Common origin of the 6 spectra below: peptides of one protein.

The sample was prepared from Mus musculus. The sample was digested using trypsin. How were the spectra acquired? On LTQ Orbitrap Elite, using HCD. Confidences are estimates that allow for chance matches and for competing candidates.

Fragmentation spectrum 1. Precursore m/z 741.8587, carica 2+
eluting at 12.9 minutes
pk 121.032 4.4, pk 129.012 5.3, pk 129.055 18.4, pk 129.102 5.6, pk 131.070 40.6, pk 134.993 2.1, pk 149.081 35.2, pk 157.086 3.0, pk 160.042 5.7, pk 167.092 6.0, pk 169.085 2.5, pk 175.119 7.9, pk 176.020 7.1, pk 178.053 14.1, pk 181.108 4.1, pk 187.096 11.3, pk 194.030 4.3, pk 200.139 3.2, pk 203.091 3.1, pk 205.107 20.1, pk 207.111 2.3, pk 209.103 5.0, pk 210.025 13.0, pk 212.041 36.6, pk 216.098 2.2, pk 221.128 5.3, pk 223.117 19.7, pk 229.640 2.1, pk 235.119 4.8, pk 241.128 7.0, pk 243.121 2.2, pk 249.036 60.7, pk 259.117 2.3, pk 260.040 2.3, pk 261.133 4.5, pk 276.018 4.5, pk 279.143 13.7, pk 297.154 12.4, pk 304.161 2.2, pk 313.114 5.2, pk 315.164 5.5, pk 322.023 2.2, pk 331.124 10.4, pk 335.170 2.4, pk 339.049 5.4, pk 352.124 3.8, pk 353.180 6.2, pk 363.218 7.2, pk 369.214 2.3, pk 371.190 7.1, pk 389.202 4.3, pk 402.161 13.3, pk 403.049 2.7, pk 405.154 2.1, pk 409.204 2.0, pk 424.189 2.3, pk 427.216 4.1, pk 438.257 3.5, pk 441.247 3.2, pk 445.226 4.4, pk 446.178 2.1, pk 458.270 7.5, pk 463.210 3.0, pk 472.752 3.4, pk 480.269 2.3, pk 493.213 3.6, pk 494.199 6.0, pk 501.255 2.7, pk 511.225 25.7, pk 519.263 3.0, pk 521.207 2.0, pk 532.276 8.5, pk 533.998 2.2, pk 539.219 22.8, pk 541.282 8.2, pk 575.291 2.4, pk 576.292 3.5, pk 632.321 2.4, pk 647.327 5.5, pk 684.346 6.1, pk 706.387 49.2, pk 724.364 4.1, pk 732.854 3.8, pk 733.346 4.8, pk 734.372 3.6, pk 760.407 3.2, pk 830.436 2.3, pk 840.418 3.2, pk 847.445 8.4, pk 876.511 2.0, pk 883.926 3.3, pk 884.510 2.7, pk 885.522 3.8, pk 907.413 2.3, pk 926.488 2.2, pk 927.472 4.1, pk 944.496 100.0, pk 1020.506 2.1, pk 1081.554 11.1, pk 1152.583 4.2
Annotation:
175.119: y1
463.210: y3
576.292: y4
647.327: y5
760.407: y6
847.445: y7
944.496: y8
472.752: y8²⁺
1081.554: y9
541.282: y9²⁺
1152.583: y10
684.346: y12²⁺
331.124: b3
402.161: b4
539.219: b5
1020.506: b10
446.178: y3-NH3
926.488: y8-H2O
927.472: y8-NH3
532.276: y9-H2O²⁺
632.321: y11-NH3²⁺
313.114: b3-H2O
521.207: b5-H2O
511.225: a5
732.854: precursor-H2O²⁺
733.346: precursor-NH3²⁺
369.214: int(PSLA)
Rank 1: DSQAHPSLAIC[Carbamidomethyl]QR
Confidence in the match: confident, 99%

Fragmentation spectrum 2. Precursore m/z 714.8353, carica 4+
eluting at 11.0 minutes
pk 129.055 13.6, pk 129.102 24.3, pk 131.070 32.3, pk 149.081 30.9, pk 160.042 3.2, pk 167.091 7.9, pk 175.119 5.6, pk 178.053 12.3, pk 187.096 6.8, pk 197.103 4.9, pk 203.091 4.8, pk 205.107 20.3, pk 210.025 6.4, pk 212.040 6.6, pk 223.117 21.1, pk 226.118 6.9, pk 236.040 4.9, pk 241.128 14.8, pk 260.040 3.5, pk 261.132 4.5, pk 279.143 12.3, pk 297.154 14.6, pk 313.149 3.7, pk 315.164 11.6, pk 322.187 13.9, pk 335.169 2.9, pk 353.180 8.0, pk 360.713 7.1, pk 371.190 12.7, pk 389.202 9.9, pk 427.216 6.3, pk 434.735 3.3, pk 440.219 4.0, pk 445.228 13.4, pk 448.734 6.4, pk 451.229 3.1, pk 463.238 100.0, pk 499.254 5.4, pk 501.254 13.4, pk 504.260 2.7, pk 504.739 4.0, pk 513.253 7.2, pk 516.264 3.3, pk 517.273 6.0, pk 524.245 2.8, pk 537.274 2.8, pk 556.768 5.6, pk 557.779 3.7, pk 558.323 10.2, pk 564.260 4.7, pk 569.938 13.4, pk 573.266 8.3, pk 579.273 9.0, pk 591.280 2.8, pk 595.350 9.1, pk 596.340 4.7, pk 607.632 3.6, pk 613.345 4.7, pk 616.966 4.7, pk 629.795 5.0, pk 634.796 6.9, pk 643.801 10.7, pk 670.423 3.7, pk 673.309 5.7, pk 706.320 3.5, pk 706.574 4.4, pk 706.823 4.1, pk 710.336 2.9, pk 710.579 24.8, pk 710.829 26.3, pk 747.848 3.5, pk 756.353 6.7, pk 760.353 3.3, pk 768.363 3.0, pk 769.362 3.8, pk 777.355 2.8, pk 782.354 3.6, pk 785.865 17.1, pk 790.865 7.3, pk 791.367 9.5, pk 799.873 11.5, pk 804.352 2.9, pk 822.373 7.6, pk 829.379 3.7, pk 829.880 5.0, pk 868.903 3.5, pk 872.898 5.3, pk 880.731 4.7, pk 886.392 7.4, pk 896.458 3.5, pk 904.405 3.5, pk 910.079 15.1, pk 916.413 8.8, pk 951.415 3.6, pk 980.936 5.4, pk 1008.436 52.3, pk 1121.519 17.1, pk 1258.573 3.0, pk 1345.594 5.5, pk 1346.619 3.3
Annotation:
175.119: y1
322.187: y2
451.229: y3
226.118: y3²⁺
822.373: y6
951.415: y7
1008.436: y8
1121.519: y9
1258.573: y10
629.795: y10²⁺
673.309: y11²⁺
785.865: y13²⁺
524.245: y13³⁺
829.379: y14²⁺
872.898: y15²⁺
916.413: y16²⁺
980.936: y17²⁺
886.392: y23³⁺
910.079: y24³⁺
613.345: b5
896.458: b8
448.734: b8²⁺
513.253: b9²⁺
556.768: b10²⁺
643.801: b12²⁺
756.353: b14²⁺
799.873: b15²⁺
579.273: b16³⁺
616.966: b17³⁺
777.355: y13-NH3²⁺
440.219: b8-NH3²⁺
504.739: b9-NH3²⁺
591.280: b11-H2O²⁺
634.796: b12-H2O²⁺
747.848: b14-NH3²⁺
790.865: b15-H2O²⁺
791.367: b15-NH3²⁺
710.336: precursor-H2O⁴⁺
710.579: precursor-NH3⁴⁺
313.149: int(SPQ)
710.829: precursor-NH3⁴⁺+i
829.880: y14²⁺+i
Rank 1: KAQREPGEESSSPQSHIGENQEEFR
Confidence in the match: confident, 99%

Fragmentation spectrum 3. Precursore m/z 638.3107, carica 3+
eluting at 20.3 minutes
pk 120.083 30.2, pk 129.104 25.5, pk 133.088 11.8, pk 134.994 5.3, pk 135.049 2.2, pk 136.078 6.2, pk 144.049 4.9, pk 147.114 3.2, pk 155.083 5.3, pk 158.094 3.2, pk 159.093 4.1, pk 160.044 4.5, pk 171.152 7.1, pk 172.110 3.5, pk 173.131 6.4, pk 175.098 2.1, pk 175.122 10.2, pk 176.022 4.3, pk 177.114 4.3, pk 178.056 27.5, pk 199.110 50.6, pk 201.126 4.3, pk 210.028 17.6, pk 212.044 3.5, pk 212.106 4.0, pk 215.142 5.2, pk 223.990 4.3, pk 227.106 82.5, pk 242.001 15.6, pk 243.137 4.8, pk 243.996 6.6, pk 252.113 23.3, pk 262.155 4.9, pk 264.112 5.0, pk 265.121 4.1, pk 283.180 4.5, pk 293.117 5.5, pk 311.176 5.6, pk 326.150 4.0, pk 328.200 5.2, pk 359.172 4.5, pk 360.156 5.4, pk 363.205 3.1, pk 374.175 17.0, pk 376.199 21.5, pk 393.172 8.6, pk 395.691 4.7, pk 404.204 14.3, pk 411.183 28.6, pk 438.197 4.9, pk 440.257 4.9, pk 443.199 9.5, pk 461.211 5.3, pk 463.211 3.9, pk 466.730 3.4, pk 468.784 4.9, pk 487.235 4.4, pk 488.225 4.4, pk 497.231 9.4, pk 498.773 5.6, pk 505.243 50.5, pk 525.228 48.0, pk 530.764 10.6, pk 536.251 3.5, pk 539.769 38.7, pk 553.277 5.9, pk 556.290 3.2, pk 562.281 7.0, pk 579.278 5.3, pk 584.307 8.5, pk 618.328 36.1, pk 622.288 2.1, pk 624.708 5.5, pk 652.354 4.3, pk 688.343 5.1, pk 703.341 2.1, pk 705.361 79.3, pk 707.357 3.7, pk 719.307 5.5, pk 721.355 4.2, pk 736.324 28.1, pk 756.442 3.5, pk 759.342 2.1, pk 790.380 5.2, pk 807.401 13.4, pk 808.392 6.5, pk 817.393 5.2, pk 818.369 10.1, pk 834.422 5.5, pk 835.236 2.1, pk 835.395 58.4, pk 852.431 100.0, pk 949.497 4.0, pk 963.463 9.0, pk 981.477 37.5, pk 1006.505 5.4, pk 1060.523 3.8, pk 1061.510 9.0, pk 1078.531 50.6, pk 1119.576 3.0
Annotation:
175.122: y1
262.155: y2
376.199: y3
505.243: y4
618.328: y5
705.361: y6
852.431: y7
981.477: y8
1078.531: y9
539.769: y9²⁺
411.183: b3
525.228: b4
736.324: b7
835.395: b8
466.730: b9²⁺
158.094: y1-NH3
359.172: y3-NH3
487.235: y4-H2O
834.422: y7-H2O
963.463: y8-H2O
1060.523: y9-H2O
1061.510: y9-NH3
530.764: y9-H2O²⁺
393.172: b3-H2O
360.156: b7-NH3²⁺
818.369: b8-NH3
497.231: a4
807.401: a8
155.083: int(PG)
173.131: int(SI-CO)
199.110: int(PE-CO)
201.126: int(SI)
212.106: int(NP)
215.142: int(IE-CO)
227.106: int(PE)
243.137: int(IE)
252.113: int(HN)
311.176: int(PGGV)
326.150: int(NPGG)
374.175: int(PEF)
438.197: int(WHN)
461.211: int(PEFS)
703.341: int(PEFSIE)
120.083: immonium F
159.093: immonium W
Rank 1: SWHNPGGVPEFSIENSR
Confidence in the match: fairly confident, 90%

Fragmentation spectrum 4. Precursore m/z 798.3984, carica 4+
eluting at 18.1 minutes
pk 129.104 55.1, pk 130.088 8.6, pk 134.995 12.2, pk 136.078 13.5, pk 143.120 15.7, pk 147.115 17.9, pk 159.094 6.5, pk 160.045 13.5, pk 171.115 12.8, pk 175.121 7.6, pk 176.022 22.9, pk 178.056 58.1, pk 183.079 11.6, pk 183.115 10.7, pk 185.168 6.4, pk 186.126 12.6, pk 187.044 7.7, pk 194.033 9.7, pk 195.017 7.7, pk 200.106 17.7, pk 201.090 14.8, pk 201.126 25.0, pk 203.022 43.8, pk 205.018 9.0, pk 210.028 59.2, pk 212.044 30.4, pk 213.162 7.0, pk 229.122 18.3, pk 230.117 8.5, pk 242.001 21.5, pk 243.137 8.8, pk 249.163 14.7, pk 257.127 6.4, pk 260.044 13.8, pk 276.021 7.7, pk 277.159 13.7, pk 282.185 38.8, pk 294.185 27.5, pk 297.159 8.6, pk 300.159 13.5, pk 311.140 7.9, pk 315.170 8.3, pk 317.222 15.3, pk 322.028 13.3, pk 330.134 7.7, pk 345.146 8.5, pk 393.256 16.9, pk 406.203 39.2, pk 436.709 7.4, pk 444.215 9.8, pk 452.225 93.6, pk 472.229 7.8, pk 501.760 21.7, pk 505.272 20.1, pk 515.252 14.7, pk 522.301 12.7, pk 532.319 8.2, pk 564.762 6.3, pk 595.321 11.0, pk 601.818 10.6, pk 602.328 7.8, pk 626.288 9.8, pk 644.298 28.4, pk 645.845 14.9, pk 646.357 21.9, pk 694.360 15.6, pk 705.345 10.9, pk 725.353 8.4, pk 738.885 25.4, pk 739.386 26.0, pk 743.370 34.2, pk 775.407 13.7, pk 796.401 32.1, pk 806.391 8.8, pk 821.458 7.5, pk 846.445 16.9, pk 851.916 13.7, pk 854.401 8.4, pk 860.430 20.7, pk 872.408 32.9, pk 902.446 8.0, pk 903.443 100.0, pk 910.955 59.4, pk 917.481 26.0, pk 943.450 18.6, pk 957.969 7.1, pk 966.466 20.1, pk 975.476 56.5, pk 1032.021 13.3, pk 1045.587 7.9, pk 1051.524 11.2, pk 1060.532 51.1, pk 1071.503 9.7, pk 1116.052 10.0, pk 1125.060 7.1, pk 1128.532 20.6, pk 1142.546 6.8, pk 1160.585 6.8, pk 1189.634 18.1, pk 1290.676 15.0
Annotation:
147.115: y1
317.222: y3
532.319: y5
646.357: y6
775.407: y7
846.445: y8
917.481: y9
1045.587: y10
1189.634: y12
595.321: y12²⁺
1290.676: y13
645.845: y13²⁺
738.885: y14²⁺
796.401: y15²⁺
860.430: y16²⁺
910.955: y17²⁺
975.476: y18²⁺
1032.021: y19²⁺
1060.532: y20²⁺
186.126: b2
315.170: b3
444.215: b4
515.252: b5
644.298: b6
743.370: b7
872.408: b8
436.709: b8²⁺
943.450: b9
472.229: b9²⁺
1071.503: b10
1128.532: b11
129.104: y1-H2O
130.088: y1-NH3
851.916: y16-NH3²⁺
902.446: y17-NH3²⁺
966.466: y18-H2O²⁺
1051.524: y20-H2O²⁺
1116.052: y21-NH3²⁺
297.159: b3-H2O
626.288: b6-H2O
725.353: b7-H2O
854.401: b8-H2O
143.120: int(GL-CO)
171.115: int(GL)
183.079: int(EA-H2O)
200.106: int(AQ)
201.090: int(EA)
201.126: int(EV-CO)
229.122: int(EV)
230.117: int(TQ)
243.137: int(LE)
257.127: int(AQG)
300.159: int(AEV)
330.134: int(EEA)
345.146: int(TQD)
159.094: immonium W
739.386: y14²⁺+i
Rank 1: GKEEAEVEAQGLETQDWTGSKAAENSQGLK
Confidence in the match: fairly confident, 90%

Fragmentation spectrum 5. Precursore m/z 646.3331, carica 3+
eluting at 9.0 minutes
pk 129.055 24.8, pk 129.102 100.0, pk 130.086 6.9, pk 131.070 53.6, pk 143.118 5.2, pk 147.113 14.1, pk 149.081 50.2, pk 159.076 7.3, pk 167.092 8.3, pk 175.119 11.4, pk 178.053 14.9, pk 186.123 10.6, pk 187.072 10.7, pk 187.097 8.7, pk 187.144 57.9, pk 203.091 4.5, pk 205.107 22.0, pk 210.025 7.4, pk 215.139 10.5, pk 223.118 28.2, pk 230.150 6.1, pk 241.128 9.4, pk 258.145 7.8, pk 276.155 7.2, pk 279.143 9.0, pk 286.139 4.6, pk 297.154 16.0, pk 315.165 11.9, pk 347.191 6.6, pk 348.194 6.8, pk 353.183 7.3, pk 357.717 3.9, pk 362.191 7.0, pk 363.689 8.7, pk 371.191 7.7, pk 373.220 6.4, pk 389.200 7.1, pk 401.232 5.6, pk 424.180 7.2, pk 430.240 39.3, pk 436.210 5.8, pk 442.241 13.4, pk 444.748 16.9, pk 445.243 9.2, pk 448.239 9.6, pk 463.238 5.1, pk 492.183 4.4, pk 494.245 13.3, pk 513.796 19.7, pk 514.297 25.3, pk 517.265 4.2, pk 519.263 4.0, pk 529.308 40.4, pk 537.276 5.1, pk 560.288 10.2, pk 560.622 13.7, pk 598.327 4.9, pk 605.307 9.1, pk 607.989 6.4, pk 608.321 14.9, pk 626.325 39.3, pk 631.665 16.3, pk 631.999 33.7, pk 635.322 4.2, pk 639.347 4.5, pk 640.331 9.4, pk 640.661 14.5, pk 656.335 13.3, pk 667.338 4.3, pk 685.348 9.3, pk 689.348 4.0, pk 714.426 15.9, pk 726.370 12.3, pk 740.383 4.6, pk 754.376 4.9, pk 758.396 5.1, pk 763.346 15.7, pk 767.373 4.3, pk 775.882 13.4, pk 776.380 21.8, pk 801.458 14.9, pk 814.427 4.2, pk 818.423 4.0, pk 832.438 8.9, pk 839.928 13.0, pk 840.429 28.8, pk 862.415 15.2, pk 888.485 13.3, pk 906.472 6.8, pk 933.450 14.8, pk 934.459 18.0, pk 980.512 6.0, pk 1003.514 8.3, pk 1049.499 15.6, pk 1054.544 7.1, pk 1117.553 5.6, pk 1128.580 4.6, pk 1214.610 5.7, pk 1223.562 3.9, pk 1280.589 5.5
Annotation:
175.119: y1
373.220: y3
430.240: y4
529.308: y5
714.426: y7
357.717: y7²⁺
801.458: y8
401.232: y8²⁺
888.485: y9
444.748: y9²⁺
1003.514: y10
1117.553: y11
1214.610: y12
656.335: y13²⁺
607.989: y18³⁺
187.072: b2
286.139: b3
442.241: b4
626.325: b6
362.191: b7²⁺
1049.499: b10
1223.562: b12
1280.589: b13
754.376: b15²⁺
353.183: b7-H2O²⁺
159.076: a2
258.145: a3
598.327: a6
640.331: precursor-H2O³⁺
640.661: precursor-NH3³⁺
424.180: int(PPND)
Rank 1: DAVRPSPPNDSSGKVGPTR
Confidence in the match: confident, 99%

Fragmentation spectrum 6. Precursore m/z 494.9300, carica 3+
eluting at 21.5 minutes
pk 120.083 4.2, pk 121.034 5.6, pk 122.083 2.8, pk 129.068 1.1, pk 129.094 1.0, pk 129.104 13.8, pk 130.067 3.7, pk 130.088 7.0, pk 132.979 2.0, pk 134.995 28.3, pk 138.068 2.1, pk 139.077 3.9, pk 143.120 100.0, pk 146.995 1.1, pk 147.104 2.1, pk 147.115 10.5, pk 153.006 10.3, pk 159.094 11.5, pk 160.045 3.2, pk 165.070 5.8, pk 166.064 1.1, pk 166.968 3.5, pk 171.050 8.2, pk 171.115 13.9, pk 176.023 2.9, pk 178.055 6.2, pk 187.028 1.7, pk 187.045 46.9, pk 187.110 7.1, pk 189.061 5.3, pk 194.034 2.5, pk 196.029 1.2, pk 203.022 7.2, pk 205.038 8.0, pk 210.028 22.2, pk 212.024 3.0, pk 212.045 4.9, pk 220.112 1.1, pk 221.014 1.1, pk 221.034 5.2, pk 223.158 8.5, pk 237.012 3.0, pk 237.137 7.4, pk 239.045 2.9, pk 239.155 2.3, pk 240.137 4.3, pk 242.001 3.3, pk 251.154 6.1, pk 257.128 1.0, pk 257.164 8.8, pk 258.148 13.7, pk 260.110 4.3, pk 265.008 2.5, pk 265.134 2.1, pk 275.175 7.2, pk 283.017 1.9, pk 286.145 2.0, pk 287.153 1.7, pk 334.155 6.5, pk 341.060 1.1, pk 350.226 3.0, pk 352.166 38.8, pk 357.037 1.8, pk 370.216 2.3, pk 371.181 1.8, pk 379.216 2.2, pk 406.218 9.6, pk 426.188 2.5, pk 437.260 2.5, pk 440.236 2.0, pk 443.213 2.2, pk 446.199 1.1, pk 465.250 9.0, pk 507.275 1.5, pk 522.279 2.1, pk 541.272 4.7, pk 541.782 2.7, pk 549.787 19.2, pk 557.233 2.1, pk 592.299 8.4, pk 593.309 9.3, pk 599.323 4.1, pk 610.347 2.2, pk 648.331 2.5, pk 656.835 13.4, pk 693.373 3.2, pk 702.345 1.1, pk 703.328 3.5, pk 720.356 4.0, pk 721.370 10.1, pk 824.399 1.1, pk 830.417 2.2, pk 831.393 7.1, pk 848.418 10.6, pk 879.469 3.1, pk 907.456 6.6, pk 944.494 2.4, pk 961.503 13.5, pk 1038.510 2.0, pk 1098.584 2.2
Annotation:
147.115: y1
275.175: y2
406.218: y3
592.299: y4
720.356: y5
848.418: y6
961.503: y7
549.787: y8²⁺
599.323: y9²⁺
656.835: y10²⁺
171.115: b2
286.145: b3
522.279: b5
129.104: y1-H2O
130.088: y1-NH3
257.164: y2-H2O
703.328: y5-NH3
352.166: y5-NH3²⁺
831.393: y6-NH3
541.272: y8-NH3²⁺
143.120: a2
258.148: a3
223.158: int(HI-CO)
237.137: int(VH)
251.154: int(HI)
257.128: int(QQ)
260.110: int(MQ)
350.226: int(VHI)
370.216: int(IQQ)
379.216: int(HIQ)
443.213: int(QQW)
465.250: int(LDVH)
507.275: int(HIQQ)
159.094: immonium W
Rank 1: GLDVHIQQWMQK
Confidence in the match: fairly confident, 90%

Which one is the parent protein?
RIKEN cDNA 4930407I10 gene (4930407I10Rik, D3Z5T8).